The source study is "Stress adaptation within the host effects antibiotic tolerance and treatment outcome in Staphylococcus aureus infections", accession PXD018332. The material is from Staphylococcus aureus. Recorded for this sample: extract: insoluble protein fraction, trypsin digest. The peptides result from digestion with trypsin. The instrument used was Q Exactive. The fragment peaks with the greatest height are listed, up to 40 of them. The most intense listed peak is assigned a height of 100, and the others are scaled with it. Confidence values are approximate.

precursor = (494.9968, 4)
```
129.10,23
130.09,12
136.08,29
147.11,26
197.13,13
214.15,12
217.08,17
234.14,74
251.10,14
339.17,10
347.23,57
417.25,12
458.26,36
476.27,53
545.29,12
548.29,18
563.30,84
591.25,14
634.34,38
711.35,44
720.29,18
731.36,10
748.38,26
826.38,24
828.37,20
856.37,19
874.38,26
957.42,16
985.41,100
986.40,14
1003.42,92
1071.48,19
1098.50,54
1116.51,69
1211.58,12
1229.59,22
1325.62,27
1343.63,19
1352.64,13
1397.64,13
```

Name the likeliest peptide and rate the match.
QIDHDQHELLNASELSK (firm, 99%)

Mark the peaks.
ion	m/z
y(1)-H2O	129.10
y(1)-NH3	130.09
y(1)	147.11
a(2)	214.15
int(SE)	217.08
y(2)	234.14
b(3)-H2O	339.17
y(3)	347.23
y(4)-H2O	458.26
y(4)	476.27
y(5)-H2O	545.29
y(5)	563.30
b(5)-H2O	591.25
y(6)	634.34
b(6)-NH3	720.29
y(7)-NH3	731.36
y(7)	748.38
b(7)-H2O	856.37
b(7)	874.38
b(8)-H2O	985.41
b(8)-NH3	986.40
b(8)	1003.42
b(9)-H2O	1098.50
b(9)	1116.51
b(10)-H2O	1211.58
b(10)	1229.59
b(11)-H2O	1325.62
b(11)	1343.63
b(12)-NH3	1397.64